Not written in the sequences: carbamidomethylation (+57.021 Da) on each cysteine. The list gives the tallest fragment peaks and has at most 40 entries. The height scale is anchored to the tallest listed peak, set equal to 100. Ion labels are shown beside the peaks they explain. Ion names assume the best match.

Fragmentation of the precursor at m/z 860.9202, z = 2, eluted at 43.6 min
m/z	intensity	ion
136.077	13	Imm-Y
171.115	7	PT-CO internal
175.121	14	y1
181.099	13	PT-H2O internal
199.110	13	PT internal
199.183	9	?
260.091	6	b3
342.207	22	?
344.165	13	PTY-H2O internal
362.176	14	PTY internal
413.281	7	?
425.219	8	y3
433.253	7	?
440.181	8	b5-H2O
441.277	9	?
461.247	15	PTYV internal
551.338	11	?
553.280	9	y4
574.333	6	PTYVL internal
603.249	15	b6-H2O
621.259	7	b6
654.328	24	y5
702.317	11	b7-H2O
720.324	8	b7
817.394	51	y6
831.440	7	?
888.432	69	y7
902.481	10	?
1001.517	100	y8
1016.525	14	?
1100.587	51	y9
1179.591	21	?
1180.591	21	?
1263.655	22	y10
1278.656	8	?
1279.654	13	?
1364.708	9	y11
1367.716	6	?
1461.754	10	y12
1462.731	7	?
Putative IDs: {"DGSPTYVLAYTQSYR": "confident"}
PTMs: none
Molecular formula: C77H113N19O26
Intensity explained: 75%
Bond coverage: 11 of 14
Organism: Homo sapiens
Precursor neutral mass: 1719.826 Da

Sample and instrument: The sample material stems from Homo sapiens. Fragmentation was carried out by HCD.